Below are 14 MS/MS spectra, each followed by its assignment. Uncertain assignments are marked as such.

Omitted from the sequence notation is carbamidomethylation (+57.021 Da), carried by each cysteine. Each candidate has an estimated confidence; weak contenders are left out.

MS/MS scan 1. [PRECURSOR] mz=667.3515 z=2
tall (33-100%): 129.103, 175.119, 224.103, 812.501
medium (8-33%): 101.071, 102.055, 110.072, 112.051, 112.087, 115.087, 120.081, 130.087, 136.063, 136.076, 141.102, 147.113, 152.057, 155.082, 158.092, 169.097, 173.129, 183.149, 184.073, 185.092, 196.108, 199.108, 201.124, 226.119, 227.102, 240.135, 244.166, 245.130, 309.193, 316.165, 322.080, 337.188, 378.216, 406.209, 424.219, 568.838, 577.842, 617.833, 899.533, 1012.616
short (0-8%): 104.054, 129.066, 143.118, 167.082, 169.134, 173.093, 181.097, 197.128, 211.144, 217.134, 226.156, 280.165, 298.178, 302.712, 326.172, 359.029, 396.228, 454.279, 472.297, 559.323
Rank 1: S(+79.97)GPLSPAALTAIR (0.90)
Peak labels:
112.09,imm. R-NH3
158.09,y1-NH3+
175.12,y1+
224.10,b3-H3PO4+
240.14,internal PAA
280.17,internal PLS-H2O
298.18,internal PLS
322.08,b3+
337.19,b4-H3PO4+
424.22,b5-H3PO4+
812.50,y8+
899.53,y9+
1012.62,y10+

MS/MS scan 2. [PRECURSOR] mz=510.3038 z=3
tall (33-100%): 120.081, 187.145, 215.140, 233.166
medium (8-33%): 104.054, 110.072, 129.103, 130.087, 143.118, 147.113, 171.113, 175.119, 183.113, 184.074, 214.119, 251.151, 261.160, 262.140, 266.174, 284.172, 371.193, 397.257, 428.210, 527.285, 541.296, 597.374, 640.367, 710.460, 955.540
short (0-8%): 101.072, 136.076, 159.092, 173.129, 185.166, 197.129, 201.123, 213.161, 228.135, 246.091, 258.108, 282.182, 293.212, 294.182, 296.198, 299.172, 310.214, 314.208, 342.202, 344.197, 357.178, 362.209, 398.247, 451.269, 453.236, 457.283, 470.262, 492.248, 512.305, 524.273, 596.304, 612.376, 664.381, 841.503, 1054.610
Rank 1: FITLVNMLSILHK (0.99)
Peak labels:
104.05,imm. M
110.07,imm. H
120.08,imm. F
129.10,y1-H2O+
130.09,y1-NH3+
147.11,y1+
173.13,internal LS-CO
183.11,internal LS-H2O
185.17,internal LV-CO
187.15,internal IT-CO
197.13,internal IT-H2O
201.12,internal LS
213.16,internal LV
214.12,internal VN
215.14,internal IT
233.17,a2+
246.09,internal NM
251.15,internal LH
261.16,b2+
284.17,y2+
296.20,internal TLV-H2O
314.21,internal TLV
344.20,b3-H2O+
362.21,b3+
397.26,y3+
451.27,internal SILH
457.28,b4-H2O+
597.37,y5+
710.46,y6+
841.50,y7+
955.54,y8+
1054.61,y9+

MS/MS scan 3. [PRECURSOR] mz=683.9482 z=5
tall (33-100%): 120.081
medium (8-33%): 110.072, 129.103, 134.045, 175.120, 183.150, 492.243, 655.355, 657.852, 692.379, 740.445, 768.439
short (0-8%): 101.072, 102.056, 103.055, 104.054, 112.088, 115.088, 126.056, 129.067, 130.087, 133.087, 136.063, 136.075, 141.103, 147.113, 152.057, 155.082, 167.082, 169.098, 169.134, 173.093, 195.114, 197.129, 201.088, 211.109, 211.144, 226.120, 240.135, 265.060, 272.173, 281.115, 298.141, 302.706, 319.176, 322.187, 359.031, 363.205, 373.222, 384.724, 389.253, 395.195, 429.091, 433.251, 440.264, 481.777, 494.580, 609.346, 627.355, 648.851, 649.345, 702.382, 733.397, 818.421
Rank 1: SRPVSQLPPPAEPISSSGFPS(+79.97)PATTHAHLNKK (0.80)
Peak labels:
101.07,imm. Q
102.06,imm. E
110.07,imm. H
112.09,imm. R-NH3
120.08,imm. F
129.10,y1-H2O+
130.09,y1-NH3+
141.10,internal PA-CO
147.11,y1+
155.08,internal AT-H2O
169.10,internal PA
169.13,internal PV-CO
173.09,internal AT
183.15,internal LP-CO
195.11,internal PP
197.13,internal PV
201.09,internal AE
211.14,internal LP
265.06,internal PS(+79.97)
298.14,internal PAE
319.18,b6-H2O++
322.19,internal AHL
363.21,internal PPPA
384.72,b7++
389.25,y3+
395.20,internal PPAE
433.25,b8++
440.26,b4+
481.78,b9++
494.58,y13+++
609.35,y11++
655.36,b6+
692.38,y13-H3PO4++
740.45,a7+
768.44,b7+

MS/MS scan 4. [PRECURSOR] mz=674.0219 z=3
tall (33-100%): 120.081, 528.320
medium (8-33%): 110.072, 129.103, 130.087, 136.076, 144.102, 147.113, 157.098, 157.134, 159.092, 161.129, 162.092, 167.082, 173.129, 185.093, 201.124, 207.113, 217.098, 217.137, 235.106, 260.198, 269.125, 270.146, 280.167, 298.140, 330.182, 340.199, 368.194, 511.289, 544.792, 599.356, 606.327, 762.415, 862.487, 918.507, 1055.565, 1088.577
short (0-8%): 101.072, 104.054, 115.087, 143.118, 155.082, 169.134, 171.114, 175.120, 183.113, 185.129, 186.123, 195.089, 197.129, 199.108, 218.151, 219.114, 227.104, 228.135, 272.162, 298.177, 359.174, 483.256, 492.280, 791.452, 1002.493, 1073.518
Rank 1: FSPSILSSLPEAGKPGFSAK (0.90)
Peak labels:
120.08,imm. F
129.10,y1-H2O+
130.09,y1-NH3+
147.11,y1+
201.12,y2-NH3+
207.11,a2+
217.10,b2-H2O+
218.15,y2+
235.11,b2+
280.17,internal PSI-H2O
298.14,internal PEA
298.18,internal PSI
340.20,internal GKPG
483.26,internal PEAGK
544.79,y11++
606.33,y6+
791.45,y8+
862.49,y9+
1088.58,y11+

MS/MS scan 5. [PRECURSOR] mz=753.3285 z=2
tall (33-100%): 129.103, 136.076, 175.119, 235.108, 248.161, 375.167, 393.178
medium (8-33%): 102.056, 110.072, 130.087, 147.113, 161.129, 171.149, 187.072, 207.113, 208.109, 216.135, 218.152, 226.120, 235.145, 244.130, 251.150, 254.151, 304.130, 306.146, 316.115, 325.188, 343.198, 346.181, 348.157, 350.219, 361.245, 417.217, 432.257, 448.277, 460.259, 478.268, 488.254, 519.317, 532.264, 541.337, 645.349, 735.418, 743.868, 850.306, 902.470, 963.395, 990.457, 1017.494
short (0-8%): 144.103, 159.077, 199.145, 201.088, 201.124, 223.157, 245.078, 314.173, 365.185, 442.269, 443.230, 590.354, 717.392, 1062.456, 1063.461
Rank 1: ADEAEGCQLGYHR (0.90)
Peak labels:
102.06,imm. E
110.07,imm. H
136.08,imm. Y
159.08,a2+
175.12,y1+
187.07,b2+
316.12,b3+
532.26,y4+
645.35,y5+
990.46,y8+

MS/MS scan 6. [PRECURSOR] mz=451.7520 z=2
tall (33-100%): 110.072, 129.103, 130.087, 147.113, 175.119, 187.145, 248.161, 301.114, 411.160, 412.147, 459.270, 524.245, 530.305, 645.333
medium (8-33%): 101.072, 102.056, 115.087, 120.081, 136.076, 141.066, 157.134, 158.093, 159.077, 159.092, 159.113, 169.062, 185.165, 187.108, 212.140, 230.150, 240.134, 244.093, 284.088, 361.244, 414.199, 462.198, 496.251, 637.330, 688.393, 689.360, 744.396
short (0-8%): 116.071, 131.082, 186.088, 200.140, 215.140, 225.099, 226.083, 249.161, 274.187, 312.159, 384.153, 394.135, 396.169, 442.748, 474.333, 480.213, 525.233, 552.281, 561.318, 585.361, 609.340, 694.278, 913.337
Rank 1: QGDQLITK (0.99)
Peak labels:
101.07,a1+
129.10,y1-H2O+
130.09,y1-NH3+
147.11,y1+
158.09,a2+
169.06,b2-NH3+
186.09,b2+
230.15,y2-H2O+
248.16,y2+
284.09,b3-NH3+
301.11,b3+
361.24,y3+
411.16,b4-H2O+
412.15,b4-NH3+
414.20,internal GDQL
442.75,p-H2O++
474.33,y4+
524.25,b5-H2O+
525.23,b5-NH3+
585.36,y5-NH3+
637.33,b6-H2O+

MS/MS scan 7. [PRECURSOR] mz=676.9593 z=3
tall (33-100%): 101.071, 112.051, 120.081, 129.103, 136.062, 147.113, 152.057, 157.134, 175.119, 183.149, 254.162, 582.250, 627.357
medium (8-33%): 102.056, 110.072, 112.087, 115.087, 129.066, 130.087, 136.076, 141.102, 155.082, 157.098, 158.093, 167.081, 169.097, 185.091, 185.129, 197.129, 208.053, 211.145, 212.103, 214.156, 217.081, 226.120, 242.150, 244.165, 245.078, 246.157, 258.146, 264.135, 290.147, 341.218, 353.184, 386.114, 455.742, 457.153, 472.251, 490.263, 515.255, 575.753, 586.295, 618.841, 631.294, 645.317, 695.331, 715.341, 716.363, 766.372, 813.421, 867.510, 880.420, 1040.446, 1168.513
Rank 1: VAEPS(+79.97)KMFS(+79.97)PPPMEPPK (0.60)
Peak labels:
102.06,imm. E
120.08,imm. F
129.10,y1-H2O+
130.09,y1-NH3+
147.11,y1+
244.17,y2+
341.22,y3+

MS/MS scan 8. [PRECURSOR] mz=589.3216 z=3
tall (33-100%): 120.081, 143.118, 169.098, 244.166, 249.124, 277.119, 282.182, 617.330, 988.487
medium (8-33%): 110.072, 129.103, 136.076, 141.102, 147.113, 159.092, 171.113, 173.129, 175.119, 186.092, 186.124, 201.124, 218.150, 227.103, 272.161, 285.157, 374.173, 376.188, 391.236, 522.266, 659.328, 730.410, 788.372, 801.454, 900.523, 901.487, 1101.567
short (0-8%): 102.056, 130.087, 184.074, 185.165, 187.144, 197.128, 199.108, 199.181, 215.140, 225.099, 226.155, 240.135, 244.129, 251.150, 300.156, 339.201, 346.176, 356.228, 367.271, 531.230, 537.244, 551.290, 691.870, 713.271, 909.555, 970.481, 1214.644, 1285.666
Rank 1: GLNVPALISLEHSYPR (0.99)
Peak labels:
102.06,imm. E
110.07,imm. H
136.08,imm. Y
143.12,a2+
171.11,b2+
175.12,y1+
282.18,internal PAL
285.16,b3+
522.27,y4+
551.29,y9++
659.33,y5+
691.87,y12++
788.37,y6+
970.48,y8-H2O+
988.49,y8+
1101.57,y9+
1214.64,y10+

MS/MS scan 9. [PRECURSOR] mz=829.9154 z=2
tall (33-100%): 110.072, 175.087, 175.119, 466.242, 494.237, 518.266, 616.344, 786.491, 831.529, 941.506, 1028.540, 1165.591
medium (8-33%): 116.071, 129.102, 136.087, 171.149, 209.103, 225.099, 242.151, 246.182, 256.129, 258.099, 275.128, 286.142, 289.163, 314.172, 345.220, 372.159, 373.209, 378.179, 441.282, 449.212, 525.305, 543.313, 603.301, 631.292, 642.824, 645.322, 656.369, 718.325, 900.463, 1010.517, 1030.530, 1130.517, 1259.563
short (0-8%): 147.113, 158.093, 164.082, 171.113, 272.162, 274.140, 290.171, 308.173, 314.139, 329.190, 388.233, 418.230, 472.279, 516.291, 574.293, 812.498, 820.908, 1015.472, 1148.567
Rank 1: ADVAHHSPIDLSSGPR (0.90)
Peak labels:
110.07,imm. H
158.09,y1-NH3+
171.11,internal VA
175.12,y1+
209.10,internal AH
225.10,internal HS
286.14,b3+
308.17,internal VAH
329.19,y3+
466.24,a5+
494.24,b5+
574.29,y11-H2O++
603.30,a6+
616.34,y6+
631.29,b6+
642.82,y12-H2O++
718.33,b7+
820.91,p-H2O++
941.51,y9+
1010.52,y10-H2O+
1028.54,y10+
1148.57,y11-NH3+
1165.59,y11+

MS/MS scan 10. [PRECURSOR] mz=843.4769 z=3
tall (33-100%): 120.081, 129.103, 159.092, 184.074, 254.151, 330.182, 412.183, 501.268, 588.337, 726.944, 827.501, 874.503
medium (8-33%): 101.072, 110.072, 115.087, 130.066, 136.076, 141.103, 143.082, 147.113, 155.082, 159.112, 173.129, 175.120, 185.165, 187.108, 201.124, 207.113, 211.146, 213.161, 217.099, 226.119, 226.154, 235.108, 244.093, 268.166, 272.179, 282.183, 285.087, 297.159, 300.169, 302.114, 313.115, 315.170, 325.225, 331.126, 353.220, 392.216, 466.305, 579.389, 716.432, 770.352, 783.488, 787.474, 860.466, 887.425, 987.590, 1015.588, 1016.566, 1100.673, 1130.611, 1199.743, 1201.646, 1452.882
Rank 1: FSLWDQSVLPGVVLLSAKPVASSK (0.99)
Peak labels:
101.07,imm. Q
120.08,imm. F
129.10,y1-H2O+
147.11,y1+
159.09,imm. W
207.11,a2+
217.10,b2-H2O+
235.11,b2+
254.15,internal PGV
268.17,internal LPG
297.16,internal QSV-H2O
313.12,internal DQS-H2O
315.17,internal QSV
325.23,internal KPV
330.18,b3-H2O+
331.13,internal DQS
353.22,internal PGVV
392.22,y4+
466.31,internal PGVVL
579.39,internal PGVVLL
588.34,y6+
716.43,y7+
726.94,y15++
783.49,y16++
787.47,y8+
874.50,y9+
987.59,y10+
1100.67,y11+
1199.74,y12+
1452.88,y15+

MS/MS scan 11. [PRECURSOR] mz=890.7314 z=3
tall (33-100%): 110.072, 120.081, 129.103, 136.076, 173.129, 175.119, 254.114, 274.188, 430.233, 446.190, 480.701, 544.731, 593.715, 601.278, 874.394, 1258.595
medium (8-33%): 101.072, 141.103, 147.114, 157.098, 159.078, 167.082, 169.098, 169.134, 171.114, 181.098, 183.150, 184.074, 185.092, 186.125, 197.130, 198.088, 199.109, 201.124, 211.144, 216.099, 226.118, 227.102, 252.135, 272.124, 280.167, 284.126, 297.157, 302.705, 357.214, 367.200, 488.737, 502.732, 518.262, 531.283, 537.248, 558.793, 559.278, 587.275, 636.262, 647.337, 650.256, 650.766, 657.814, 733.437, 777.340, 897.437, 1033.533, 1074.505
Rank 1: AGSPGS(+79.97)HSSSHNLLPSSLPSGDEDVR (0.20); else AGSPGSHSSS(+79.97)HNLLPSSLPSGDEDVR (0.20); else AGSPGSHSS(+79.97)SHNLLPSSLPSGDEDVR (0.20); else AGSPGSHS(+79.97)SSHNLLPSSLPSGDEDVR (0.20)
These differ only in where the modification sits.
Peak labels under the best match:
101.07,a2+
110.07,imm. H
175.12,y1+
198.09,b3-H2O+
216.10,b3+
254.11,internal PSS-H2O
272.12,internal PSS
274.19,y2+
518.26,y4+
544.73,b12-H3PO4++
593.72,b12++
601.28,b13-H3PO4++
650.26,b13++
657.81,b14-H3PO4++
777.34,y7+
874.39,y8+
1074.51,y10+
1258.60,y12+

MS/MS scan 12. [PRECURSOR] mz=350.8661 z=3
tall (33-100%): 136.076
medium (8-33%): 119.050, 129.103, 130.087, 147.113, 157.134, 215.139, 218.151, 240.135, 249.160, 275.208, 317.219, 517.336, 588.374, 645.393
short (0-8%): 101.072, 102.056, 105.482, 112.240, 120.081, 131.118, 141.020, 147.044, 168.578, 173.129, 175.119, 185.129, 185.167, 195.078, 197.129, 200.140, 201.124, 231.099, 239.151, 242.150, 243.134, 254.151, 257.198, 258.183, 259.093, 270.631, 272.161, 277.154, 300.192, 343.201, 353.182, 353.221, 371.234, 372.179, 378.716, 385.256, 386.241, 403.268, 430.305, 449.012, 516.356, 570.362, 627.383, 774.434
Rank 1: YLEELQKK (0.99)
Peak labels:
101.07,imm. Q
102.06,imm. E
129.10,y1-H2O+
130.09,y1-NH3+
136.08,imm. Y
147.11,y1+
215.14,internal LE-CO
231.10,internal EE-CO
242.15,internal LQ
243.13,internal LE
249.16,a2+
257.20,y2-H2O+
258.18,y2-NH3+
259.09,internal EE
275.21,y2+
277.15,b2+
372.18,internal LEE
378.72,y6-H2O++
385.26,y3-H2O+
386.24,y3-NH3+
403.27,y3+
516.36,y4+
627.38,y5-H2O+
645.39,y5+
774.43,y6+

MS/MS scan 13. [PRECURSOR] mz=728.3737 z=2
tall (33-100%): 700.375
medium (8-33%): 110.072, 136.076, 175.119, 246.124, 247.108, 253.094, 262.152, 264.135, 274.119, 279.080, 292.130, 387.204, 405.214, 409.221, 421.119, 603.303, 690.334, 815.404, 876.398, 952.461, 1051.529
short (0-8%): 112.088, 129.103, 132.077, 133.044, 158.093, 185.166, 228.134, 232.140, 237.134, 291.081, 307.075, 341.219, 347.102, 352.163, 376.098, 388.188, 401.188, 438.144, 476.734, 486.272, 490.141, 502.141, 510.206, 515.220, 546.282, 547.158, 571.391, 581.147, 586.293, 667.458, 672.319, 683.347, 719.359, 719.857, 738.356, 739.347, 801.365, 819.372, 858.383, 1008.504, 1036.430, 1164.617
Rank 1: QYLVHDPNNSLR (0.99)
Peak labels:
110.07,imm. H
112.09,imm. R-NH3
136.08,imm. Y
158.09,y1-NH3+
175.12,y1+
237.13,internal VH
253.09,internal HD
264.14,a2+
274.12,b2-H2O+
292.13,b2+
352.16,internal VHD
387.20,b3-H2O+
388.19,b3-NH3+
405.21,b3+
476.73,y8++
486.27,b4-H2O+
586.29,y5-NH3+
683.35,y6-NH3+
700.38,y6+
719.86,p-NH3++
738.36,b6-H2O+
739.35,b6-NH3+
815.40,y7+
952.46,y8+
1051.53,y9+
1164.62,y10+

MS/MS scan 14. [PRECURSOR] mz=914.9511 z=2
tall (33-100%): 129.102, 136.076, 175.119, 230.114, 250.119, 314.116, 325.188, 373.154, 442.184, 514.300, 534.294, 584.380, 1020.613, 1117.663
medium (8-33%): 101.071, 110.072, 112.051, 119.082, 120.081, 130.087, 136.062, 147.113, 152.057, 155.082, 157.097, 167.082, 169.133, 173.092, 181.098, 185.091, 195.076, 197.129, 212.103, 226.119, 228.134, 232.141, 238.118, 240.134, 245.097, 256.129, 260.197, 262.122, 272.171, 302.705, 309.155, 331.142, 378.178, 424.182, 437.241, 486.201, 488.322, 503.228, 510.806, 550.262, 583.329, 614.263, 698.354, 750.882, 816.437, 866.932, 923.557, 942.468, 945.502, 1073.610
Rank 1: TAS(+79.97)PM(+15.99)QPPPLEPVQLK (0.95); else T(+79.97)ASPM(+15.99)QPPPLEPVQLK (0.05)
These differ only in where the modification sits.
Peak labels under the best match:
101.07,imm. Q
129.10,y1-H2O+
130.09,y1-NH3+
147.11,y1+
155.08,b2-H2O+
173.09,b2+
260.20,y2+
325.19,internal PVQ
373.15,internal PM(+15.99)Q
437.24,internal PPLE
486.20,b5-H3PO4+
510.81,y9++
534.29,internal PPPLE
584.38,y5+
614.26,b6-H3PO4+
923.56,y8+
1020.61,y9+
1117.66,y10+

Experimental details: The specimen is from Neurospora crassa. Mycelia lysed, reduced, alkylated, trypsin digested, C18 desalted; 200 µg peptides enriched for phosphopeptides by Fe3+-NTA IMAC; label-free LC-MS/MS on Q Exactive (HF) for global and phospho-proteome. Digestion enzyme: trypsin.